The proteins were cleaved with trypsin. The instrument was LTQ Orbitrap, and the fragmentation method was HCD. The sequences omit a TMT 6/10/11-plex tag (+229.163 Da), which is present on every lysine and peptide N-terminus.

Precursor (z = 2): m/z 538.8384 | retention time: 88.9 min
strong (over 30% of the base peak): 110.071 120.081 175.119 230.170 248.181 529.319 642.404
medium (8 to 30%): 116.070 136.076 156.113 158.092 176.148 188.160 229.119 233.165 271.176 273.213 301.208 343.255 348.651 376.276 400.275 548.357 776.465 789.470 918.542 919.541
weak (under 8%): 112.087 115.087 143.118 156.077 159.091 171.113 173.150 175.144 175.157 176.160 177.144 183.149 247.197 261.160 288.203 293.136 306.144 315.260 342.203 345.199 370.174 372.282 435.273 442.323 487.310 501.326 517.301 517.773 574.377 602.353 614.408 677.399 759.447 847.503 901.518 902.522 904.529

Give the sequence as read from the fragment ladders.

Precursor m/z = 538.8384, charge = 2+, neutral mass = 1075.662 Da.

We read the y series from the C-terminus, starting from water plus a proton (19.018):
y1 175.119: +156.101 = R
y2 288.203: +113.084 = L/I
y3 435.273: +147.070 = F
y4 548.357: +113.084 = L/I
y5 677.399: +129.042 = E
y6 776.465: +99.066 = V
Interval from the last y ion to the full peptide (MH+): 300.20 = A with the terminal +229.16

b ions, from the N-terminus, starting at a proton (1.007):
b1 301.208: +300.201 = A with the terminal +229.16
b2 400.275: +99.067 = V
b3 529.319: +129.044 = E
b4 642.404: +113.085 = L/I
b5 789.470: +147.066 = F
Delta mass, final b ion to full peptide (MH+ minus water): 269.19 = tentatively L/I + R, order unknown

Record: peptide AVELFIR, matched; mass 1075.659 Da, calculated. The mass differences alone cannot distinguish L from I.

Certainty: high, 99%
Ions assigned:
* 175.119 = y1
* 288.203 = y2
* 435.273 = y3
* 548.357 = y4
* 677.399 = y5
* 776.465 = y6
* 301.208 = b1
* 400.275 = b2
* 529.319 = b3
* 642.404 = b4
* 789.470 = b5
* 158.092 = y1-17
* 271.176 = y2-17
* 759.447 = y6-17
* 273.213 = a1
* 372.282 = a2
* 501.326 = a3
* 614.408 = a4
* 229.119 = VE internal
* 233.165 = LF-28 internal
* 261.160 = LF internal
* 342.203 = VEL internal
* 112.087 = imm(R-17)
* 120.081 = imm(F)
* 230.170 = tag ion